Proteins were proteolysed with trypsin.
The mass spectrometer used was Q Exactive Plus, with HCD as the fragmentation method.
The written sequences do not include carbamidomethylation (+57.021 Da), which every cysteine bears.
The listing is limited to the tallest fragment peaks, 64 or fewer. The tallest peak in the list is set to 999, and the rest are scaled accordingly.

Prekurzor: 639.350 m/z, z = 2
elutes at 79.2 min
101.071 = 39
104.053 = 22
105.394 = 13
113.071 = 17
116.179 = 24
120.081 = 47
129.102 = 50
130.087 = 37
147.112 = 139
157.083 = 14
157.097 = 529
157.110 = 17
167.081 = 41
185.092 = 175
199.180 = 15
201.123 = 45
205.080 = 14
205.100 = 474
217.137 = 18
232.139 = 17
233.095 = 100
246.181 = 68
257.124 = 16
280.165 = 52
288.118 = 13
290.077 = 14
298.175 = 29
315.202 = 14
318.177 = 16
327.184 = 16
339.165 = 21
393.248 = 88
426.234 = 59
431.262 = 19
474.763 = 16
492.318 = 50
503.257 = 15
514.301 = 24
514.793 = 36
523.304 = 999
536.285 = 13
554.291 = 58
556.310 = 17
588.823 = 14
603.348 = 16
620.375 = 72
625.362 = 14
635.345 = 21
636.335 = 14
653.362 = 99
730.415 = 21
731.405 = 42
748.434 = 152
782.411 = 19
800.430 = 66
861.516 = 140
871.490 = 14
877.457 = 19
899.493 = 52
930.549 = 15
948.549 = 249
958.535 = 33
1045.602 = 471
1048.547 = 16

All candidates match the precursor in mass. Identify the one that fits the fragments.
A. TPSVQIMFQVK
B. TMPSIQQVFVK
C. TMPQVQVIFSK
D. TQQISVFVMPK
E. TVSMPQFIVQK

TMPSIQQVFVK, labeled B. In terms of matched b and y ions, the counts are 3 for A, 13 for B, 6 for C, 2 for D and 3 for E.

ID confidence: 99%
Ion assignments: imm. Q 101.071, imm. M 104.053, imm. F 120.081, y1-H2O 129.102, y1-NH3 130.087, y1 147.112, int. PS-CO 157.097, int. PS-H2O 167.081, int. PS 185.092, int. SI 201.123, a2 205.100, b2 233.095, y2 246.181, int. QQ 257.124, int. PSI-H2O 280.165, int. PSI 298.175, y3 393.248, int. PSIQ 426.234, y7 2+ 431.262, y4 492.318, int. QQVF 503.257, y9-H2O 2+ 514.301, y9-NH3 2+ 514.793, y9 2+ 523.304, int. PSIQQ 554.291, y10 2+ 588.823, y5-NH3 603.348, y5 620.375, int. PSIQQV 653.362, y6-NH3 731.405, y6 748.434, y7 861.516, y8 948.549, y9 1045.602